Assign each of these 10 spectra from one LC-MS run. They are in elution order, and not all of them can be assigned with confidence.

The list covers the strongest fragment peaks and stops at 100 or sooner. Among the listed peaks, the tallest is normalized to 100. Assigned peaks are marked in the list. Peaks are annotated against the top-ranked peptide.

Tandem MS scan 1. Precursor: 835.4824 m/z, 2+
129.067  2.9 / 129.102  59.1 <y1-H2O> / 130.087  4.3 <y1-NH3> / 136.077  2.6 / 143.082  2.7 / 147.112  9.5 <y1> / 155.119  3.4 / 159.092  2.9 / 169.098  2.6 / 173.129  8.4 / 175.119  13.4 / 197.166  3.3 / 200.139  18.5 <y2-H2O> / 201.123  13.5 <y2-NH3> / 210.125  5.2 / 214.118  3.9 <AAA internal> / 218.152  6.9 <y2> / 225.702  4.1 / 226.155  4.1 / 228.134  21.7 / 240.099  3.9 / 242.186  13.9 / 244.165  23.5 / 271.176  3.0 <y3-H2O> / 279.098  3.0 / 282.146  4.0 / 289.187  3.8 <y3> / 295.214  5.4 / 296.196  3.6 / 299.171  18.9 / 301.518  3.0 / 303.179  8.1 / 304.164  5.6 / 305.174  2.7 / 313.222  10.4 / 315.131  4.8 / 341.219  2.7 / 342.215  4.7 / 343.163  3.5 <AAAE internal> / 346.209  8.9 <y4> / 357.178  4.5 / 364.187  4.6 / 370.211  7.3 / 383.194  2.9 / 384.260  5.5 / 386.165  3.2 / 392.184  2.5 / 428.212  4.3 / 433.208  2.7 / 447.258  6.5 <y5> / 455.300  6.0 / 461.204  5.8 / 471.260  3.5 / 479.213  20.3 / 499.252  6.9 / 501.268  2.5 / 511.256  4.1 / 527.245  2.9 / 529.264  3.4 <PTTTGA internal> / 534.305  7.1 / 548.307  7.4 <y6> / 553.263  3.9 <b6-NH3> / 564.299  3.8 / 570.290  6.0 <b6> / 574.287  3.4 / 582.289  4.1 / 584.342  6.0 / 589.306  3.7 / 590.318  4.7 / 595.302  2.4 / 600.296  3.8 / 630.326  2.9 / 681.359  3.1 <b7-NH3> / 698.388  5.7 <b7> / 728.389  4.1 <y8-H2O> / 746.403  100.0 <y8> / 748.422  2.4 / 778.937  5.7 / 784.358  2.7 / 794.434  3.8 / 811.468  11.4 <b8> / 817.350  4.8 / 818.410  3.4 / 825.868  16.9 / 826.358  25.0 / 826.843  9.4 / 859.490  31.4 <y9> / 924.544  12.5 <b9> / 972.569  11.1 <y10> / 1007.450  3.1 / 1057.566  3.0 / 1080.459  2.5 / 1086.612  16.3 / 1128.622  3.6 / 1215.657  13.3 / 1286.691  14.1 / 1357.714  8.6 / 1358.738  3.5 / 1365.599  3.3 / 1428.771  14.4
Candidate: ARAAAEKIIPTTTGAAK
Confidence: more likely than not

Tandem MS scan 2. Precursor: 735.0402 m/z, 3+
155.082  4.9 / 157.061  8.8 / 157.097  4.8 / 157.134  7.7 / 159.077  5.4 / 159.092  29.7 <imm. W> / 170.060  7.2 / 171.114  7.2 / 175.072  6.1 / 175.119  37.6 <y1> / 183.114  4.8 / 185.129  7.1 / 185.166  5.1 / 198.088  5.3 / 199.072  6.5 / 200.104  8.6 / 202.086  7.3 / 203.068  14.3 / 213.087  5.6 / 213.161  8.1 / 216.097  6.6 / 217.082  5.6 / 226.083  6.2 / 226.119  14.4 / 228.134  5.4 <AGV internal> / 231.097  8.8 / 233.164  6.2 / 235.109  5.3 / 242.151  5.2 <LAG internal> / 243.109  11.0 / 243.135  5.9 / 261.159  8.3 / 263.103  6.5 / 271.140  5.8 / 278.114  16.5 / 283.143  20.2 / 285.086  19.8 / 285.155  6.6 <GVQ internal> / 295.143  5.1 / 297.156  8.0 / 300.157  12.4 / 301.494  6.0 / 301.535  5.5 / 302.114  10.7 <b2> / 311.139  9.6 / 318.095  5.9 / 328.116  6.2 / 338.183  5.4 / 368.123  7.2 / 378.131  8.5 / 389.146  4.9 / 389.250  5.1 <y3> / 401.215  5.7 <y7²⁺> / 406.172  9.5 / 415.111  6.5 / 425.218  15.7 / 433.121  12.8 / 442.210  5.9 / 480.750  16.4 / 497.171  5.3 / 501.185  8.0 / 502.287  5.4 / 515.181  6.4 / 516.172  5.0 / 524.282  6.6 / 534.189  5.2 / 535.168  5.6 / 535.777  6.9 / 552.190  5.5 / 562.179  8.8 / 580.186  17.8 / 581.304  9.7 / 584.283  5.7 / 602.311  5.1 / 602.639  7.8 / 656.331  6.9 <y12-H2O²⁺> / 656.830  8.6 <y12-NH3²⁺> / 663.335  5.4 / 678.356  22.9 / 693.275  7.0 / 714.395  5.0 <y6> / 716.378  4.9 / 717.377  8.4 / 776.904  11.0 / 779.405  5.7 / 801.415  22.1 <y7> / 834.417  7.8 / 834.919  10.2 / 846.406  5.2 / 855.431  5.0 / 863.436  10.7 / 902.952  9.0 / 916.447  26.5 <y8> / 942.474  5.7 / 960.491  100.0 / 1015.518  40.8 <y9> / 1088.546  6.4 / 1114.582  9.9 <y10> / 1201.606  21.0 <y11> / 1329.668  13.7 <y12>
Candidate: WDTELAGVQSVVDSSHTTLR selected as M+2
Confidence: almost certain

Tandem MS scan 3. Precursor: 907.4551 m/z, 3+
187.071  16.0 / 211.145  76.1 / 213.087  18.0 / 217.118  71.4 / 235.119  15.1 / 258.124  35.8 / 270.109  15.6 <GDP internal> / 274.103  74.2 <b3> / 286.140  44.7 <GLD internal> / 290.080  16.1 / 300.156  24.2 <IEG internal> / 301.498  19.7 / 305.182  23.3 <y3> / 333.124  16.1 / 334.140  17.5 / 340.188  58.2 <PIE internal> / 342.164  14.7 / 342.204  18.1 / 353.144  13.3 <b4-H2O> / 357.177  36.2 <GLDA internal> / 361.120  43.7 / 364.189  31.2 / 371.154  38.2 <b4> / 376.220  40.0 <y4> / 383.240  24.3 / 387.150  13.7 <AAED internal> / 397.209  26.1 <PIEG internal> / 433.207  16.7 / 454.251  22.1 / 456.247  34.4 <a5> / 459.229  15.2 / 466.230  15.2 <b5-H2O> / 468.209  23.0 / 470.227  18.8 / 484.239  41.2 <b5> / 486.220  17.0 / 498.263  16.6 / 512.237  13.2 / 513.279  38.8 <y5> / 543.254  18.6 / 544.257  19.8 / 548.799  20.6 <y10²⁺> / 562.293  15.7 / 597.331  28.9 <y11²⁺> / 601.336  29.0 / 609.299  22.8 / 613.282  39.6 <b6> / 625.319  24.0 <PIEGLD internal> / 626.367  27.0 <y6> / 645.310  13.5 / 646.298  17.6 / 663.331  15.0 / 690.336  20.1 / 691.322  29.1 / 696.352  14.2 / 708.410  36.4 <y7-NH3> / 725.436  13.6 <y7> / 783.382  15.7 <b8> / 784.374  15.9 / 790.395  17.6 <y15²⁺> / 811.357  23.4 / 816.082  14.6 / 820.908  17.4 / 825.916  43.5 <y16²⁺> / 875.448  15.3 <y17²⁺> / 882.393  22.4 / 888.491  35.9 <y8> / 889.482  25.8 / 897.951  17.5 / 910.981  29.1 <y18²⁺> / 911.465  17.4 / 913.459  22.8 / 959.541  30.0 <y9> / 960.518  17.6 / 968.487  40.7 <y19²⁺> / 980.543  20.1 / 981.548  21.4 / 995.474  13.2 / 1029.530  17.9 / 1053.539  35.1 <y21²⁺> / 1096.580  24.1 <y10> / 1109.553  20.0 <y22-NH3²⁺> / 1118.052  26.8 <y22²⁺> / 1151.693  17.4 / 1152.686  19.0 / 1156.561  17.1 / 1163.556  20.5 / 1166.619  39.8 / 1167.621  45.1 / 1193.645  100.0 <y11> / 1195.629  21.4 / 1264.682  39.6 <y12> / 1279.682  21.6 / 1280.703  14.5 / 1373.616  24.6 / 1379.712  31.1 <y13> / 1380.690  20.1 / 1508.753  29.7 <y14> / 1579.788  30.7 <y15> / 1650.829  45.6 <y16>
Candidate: TGDPIEGLDAVAAEDAPHAYVLHAGTK selected as M+2
Confidence: almost certain

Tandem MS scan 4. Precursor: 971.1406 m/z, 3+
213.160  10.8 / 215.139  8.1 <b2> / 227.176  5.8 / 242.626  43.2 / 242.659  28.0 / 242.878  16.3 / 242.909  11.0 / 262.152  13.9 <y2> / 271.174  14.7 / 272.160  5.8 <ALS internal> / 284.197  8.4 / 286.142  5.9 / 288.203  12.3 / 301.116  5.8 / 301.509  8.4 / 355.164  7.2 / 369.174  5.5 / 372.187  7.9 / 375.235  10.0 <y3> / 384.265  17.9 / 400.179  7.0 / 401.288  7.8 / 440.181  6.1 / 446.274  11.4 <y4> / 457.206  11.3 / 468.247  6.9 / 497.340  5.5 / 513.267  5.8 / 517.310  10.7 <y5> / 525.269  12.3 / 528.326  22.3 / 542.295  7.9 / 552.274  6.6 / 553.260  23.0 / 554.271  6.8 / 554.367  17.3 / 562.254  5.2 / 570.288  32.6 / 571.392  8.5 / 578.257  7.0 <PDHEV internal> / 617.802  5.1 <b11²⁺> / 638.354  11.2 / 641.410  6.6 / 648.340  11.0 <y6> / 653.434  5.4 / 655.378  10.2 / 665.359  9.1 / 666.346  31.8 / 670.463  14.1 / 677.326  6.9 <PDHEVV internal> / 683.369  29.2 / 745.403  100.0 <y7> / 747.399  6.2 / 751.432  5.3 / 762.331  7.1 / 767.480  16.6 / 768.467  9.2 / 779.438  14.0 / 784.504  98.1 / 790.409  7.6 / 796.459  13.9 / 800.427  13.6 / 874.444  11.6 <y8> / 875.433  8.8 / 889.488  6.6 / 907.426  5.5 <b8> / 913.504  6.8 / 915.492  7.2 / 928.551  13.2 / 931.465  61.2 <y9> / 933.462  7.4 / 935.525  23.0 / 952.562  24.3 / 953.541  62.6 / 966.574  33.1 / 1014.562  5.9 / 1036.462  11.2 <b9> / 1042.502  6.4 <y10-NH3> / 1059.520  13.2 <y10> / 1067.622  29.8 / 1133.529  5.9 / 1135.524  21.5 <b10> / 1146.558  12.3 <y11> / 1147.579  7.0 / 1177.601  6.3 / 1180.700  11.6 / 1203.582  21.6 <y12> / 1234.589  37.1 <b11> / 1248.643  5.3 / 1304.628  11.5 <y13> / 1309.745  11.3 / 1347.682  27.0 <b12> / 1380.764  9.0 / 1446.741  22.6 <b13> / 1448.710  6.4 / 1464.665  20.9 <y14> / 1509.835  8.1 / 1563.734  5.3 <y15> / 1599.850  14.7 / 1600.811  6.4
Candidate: TLDDLPDHEVVLVC(+57.02)TGSQGEPMAALSR selected as M+1
Confidence: almost certain

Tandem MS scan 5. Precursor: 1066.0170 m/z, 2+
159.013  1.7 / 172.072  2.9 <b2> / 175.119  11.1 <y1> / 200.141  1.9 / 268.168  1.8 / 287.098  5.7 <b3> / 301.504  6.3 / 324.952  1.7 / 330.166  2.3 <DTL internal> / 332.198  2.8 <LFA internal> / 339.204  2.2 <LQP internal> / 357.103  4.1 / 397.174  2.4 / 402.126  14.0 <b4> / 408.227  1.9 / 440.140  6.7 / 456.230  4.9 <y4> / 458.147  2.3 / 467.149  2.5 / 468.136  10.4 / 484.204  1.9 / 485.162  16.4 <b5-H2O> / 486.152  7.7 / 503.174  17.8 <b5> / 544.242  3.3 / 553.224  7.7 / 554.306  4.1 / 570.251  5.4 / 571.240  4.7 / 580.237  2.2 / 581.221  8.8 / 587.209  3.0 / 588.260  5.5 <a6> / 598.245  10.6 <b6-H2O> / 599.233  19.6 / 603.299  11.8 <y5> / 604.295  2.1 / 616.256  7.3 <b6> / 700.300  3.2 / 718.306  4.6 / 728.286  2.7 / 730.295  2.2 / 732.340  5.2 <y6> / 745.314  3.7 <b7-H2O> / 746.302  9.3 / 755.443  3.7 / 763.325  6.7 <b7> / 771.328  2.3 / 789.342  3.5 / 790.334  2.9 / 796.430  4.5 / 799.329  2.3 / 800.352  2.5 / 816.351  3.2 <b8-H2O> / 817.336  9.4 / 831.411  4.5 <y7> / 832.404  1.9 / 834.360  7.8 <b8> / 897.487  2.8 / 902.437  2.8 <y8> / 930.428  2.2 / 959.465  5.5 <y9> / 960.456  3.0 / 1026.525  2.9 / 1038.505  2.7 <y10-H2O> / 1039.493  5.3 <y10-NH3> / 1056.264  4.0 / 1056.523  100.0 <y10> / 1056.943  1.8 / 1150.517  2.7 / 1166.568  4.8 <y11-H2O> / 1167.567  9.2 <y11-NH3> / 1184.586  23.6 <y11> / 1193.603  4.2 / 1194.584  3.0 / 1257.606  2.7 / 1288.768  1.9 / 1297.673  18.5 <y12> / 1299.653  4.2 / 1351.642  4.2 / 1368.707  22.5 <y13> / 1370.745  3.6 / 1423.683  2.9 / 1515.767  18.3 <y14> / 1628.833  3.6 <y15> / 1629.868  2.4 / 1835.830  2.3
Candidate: (+57.02)-GGDDTLFALQPGAVEFGSHR
Confidence: about even

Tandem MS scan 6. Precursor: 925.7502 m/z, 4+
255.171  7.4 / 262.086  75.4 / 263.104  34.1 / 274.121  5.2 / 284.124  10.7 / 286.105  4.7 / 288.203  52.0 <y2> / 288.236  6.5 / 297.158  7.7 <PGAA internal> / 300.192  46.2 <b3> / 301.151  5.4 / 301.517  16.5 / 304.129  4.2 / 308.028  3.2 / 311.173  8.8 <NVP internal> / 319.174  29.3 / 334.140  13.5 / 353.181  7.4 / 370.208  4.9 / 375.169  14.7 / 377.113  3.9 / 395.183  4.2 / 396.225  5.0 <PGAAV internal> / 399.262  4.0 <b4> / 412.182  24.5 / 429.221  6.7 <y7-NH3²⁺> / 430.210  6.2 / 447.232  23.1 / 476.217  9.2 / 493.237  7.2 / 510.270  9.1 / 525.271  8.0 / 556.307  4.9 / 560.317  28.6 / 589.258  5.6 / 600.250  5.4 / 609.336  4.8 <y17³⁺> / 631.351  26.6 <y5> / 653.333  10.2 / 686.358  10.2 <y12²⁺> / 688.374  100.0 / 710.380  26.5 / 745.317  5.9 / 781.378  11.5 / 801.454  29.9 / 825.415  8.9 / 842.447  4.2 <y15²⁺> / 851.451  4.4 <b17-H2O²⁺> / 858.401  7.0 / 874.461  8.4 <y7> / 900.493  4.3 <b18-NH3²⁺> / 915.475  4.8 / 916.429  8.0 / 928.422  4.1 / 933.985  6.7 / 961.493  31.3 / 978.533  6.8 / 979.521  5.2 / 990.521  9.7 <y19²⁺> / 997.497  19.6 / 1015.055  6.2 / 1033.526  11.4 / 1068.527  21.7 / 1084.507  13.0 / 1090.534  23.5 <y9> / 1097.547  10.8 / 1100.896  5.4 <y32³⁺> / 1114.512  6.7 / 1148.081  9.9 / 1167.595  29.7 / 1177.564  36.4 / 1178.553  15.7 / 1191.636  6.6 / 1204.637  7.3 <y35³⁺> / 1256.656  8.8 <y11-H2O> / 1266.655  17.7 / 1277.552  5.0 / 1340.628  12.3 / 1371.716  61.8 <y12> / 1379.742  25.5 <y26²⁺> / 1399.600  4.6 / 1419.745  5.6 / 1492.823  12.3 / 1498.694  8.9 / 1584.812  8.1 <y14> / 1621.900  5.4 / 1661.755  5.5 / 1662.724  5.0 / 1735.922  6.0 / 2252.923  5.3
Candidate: SIVVEGGVISDHKGIN(+0.98)LPGAAVNVPALSEKDVEDLR selected as M+1
Confidence: more likely than not
Other possibilities: SIVVEGGVISDHKGINLPGAAVNVPALSEKDVEDLR selected as M+2 (less likely)
A deamidated peptide is hard to tell from a heavier isotope of the unmodified one.

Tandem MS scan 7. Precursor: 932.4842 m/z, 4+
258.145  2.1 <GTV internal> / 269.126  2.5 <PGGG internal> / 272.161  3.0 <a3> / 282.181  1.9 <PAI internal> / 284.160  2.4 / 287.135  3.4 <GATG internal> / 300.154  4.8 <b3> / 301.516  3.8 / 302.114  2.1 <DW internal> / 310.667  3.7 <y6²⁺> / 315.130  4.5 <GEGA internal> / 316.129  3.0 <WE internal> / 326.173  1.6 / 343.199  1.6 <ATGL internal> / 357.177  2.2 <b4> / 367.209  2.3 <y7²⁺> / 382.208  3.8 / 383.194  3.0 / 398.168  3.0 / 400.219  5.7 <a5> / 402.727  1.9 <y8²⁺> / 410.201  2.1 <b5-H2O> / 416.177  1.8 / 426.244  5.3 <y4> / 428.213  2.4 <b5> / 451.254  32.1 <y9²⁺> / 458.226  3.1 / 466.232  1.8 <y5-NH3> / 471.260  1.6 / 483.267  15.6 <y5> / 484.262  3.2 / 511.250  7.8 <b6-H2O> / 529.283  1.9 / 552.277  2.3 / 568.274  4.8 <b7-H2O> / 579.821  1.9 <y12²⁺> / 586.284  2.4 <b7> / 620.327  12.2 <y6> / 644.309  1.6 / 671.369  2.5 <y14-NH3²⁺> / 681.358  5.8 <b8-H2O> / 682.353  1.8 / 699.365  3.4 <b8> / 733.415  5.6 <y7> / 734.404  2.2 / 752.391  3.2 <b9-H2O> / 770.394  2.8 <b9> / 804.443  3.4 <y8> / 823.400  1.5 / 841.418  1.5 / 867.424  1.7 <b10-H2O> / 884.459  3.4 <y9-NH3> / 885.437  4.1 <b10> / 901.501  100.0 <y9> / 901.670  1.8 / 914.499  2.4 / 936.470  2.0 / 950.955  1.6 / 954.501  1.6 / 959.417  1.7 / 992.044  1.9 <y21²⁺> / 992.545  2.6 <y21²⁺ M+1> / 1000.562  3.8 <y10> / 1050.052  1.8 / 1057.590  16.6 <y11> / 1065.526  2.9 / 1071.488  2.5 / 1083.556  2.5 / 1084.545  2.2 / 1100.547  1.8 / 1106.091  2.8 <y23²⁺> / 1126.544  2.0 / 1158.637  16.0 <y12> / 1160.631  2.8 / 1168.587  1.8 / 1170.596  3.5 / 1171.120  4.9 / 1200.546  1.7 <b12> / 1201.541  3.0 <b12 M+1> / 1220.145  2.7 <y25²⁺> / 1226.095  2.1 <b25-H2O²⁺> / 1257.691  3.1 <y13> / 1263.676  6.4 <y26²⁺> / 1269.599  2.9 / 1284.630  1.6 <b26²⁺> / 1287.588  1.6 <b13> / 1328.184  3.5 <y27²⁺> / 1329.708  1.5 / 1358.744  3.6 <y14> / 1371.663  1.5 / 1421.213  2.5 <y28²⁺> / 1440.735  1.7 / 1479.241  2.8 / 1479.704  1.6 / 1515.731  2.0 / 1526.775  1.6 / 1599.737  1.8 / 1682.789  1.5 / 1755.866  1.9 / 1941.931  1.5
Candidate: LGEGATGLADWESVELDRPGGGTVTVTGVPAIHGPGPR selected as M+1
Confidence: almost certain

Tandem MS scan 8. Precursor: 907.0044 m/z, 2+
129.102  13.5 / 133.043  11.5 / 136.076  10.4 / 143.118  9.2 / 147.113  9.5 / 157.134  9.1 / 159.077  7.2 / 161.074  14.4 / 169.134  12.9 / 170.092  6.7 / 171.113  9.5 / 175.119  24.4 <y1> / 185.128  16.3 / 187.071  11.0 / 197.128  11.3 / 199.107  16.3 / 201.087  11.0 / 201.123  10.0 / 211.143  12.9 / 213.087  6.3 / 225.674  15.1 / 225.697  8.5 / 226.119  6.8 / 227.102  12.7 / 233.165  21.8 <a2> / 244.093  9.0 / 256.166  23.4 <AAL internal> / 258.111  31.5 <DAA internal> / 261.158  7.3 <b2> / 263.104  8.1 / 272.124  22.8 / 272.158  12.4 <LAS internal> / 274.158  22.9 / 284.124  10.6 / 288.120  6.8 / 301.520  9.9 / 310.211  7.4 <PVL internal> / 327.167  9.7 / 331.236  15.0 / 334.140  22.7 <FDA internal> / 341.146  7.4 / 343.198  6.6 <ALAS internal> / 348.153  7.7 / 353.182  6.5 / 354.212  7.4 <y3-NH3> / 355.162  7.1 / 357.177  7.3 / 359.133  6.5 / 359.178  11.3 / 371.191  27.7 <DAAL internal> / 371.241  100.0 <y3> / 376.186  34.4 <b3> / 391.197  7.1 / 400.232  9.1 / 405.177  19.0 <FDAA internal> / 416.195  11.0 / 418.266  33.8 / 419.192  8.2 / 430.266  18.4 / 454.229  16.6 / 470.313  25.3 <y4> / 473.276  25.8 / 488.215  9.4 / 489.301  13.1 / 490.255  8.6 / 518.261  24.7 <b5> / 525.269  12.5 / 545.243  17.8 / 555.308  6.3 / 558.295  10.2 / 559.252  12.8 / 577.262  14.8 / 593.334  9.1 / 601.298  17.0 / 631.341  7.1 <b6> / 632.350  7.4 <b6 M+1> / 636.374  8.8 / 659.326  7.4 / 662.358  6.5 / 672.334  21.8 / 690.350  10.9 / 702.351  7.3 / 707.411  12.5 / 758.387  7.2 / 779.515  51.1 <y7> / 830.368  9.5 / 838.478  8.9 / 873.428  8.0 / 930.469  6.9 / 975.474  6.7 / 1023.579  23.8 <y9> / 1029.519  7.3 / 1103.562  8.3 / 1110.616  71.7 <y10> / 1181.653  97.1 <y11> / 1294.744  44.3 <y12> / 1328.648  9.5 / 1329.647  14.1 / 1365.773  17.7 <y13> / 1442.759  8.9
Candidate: LFDAALASDEPVLVPVR selected as M+1
Confidence: almost certain

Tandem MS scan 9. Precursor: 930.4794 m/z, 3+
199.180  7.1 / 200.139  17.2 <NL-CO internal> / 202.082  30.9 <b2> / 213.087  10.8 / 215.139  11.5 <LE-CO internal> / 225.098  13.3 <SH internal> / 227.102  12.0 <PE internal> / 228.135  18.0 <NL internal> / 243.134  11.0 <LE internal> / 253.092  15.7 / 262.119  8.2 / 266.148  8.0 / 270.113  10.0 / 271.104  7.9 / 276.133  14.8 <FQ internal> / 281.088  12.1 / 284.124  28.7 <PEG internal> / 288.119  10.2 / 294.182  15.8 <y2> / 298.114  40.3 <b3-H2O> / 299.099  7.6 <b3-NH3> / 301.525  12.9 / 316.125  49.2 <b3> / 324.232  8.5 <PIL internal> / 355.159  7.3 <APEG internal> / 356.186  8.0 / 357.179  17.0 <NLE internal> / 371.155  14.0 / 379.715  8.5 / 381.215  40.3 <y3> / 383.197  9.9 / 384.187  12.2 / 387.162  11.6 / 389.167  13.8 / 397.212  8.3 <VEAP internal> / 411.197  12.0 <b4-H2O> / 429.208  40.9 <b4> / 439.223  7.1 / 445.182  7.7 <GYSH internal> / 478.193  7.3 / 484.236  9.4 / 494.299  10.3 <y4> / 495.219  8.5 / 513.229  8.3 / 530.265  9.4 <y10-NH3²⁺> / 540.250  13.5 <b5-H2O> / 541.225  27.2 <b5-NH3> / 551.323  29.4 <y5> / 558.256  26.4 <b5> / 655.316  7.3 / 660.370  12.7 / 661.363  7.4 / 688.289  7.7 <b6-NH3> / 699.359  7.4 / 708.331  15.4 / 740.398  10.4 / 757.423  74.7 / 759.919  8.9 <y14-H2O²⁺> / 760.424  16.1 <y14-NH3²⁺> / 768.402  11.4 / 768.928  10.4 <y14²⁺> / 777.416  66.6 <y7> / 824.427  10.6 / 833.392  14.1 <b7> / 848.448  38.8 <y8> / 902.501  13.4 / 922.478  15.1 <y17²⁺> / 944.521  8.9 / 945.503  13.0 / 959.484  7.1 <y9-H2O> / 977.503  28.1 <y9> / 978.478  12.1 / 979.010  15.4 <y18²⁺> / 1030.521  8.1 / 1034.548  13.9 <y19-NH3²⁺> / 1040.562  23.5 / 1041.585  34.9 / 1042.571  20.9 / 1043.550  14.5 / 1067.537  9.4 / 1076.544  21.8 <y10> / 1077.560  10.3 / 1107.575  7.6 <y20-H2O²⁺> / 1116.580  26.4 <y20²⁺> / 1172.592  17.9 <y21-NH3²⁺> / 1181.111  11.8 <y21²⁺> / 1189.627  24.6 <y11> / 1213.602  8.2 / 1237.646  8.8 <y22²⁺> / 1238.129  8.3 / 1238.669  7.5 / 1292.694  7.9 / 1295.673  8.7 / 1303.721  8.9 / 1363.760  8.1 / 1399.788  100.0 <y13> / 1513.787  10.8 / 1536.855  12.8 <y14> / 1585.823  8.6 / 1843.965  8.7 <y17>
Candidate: (+57.02)-GSNLEFQLGYSHPILVEAPEGISFK
Confidence: more likely than not

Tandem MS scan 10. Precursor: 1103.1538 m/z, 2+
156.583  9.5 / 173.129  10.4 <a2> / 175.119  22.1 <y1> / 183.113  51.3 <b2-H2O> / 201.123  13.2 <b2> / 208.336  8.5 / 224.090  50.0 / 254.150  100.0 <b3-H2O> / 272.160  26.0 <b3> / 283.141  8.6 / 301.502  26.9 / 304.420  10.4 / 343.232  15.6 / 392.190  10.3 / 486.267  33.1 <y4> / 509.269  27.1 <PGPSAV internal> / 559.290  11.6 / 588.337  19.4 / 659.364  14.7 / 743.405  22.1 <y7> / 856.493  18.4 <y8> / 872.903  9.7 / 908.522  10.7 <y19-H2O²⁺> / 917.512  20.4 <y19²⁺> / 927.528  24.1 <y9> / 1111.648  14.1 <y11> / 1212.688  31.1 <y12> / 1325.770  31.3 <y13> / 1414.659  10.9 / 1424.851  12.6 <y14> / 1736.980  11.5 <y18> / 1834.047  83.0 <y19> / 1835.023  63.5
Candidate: VTAVPGPSAVLTALALSGLPVDR selected as M+1
Confidence: highly likely

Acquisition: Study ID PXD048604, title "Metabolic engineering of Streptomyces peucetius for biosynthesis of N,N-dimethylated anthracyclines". The biological source of the sample is Streptomyces peucetius subsp. caesius. Protease for the digest: trypsin. Acquired on Q Exactive HF with HCD.